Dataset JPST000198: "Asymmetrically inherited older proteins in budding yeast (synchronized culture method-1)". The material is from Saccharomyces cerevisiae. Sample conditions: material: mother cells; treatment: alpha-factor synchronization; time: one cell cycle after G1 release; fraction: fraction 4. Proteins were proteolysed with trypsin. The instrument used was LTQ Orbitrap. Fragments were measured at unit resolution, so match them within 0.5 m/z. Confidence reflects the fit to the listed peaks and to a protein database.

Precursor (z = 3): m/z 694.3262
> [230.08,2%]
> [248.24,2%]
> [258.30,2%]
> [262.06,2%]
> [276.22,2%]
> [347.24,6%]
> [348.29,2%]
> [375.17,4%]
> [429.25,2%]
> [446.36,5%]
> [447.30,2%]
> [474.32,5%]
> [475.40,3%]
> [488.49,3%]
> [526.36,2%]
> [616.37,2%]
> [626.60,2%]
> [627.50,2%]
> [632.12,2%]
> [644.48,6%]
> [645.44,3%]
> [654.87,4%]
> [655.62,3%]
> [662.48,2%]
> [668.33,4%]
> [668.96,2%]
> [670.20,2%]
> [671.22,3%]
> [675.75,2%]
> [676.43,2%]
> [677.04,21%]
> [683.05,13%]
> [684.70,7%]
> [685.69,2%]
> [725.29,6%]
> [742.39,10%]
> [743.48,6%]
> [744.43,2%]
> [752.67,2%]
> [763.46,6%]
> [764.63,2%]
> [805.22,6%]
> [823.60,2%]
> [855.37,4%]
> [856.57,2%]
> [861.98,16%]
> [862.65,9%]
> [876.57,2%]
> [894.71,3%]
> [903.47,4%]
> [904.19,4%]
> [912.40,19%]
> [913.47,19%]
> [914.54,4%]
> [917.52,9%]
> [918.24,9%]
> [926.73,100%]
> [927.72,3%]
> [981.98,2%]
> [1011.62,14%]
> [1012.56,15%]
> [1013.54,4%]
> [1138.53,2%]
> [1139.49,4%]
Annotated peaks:
ion	m/z
y2	276.22
y6	763.46
y10^2	632.12
y14^2	861.98
y15^2	926.73
b2	230.08
b15^2	903.47
y15-18^2	917.52
y15-17^2	918.24
y6 iso1	764.63
Candidate sequences:
  TQENC[Carbamidomethyl]GELC[Carbamidomethyl]LLPFKDEK [firm]
Elemental formula: C88H141N23O31S2
Bond coverage: 5 of 16
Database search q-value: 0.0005
Source protein: Uncharacterized WD repeat-containing protein YNL035C (YNL035C, P53962)
Species: Saccharomyces cerevisiae
Order not shown by the fragments: T1-Q2, N4-E7, L8-L11, P12-D15, E16-K17